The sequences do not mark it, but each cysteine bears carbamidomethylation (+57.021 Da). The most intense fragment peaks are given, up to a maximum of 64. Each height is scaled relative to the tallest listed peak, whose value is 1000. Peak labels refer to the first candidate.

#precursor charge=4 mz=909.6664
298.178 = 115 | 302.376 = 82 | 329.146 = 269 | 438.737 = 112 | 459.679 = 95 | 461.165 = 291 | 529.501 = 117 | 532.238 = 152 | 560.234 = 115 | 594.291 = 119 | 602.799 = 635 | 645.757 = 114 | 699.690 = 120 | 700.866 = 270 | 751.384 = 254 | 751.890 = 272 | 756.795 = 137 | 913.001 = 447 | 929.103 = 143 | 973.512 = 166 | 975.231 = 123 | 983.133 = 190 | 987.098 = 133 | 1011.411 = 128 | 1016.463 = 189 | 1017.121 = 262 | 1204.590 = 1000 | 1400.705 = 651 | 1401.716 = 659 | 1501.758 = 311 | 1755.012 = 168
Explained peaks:
1204.590  y_10
602.799  y_10²⁺
1400.705  y_12 +PV
700.866  y_12²⁺
1501.758  y_13 +T
751.384  y_13²⁺
913.001  y_16²⁺ +PLI
1016.463  y_26³⁺
329.146  b_4
1011.411  b_18²⁺
594.291  y_10-NH3²⁺
298.178  internal-TPV
751.890  y_13²⁺ 13C
1401.716  y_12 13C
Assignment: AAADLM[Oxidation]TYCDAHACEDPLITPVPTSENPFREK
Confidence: tentative

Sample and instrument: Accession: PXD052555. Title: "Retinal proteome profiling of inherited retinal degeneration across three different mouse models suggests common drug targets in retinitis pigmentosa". Sample species: Mus musculus. Experimental condition: material: retina; genotype: Pde6b rd10 homozygous; health: retinitis pigmentosa model; time: postnatal day 38; setting: dark rearing to postnatal day 28, then cyclic light rearing for 9 days; sex: male. Protease used: trypsin. The measurements used Q Exactive as the mass spectrometer and HCD for fragmentation.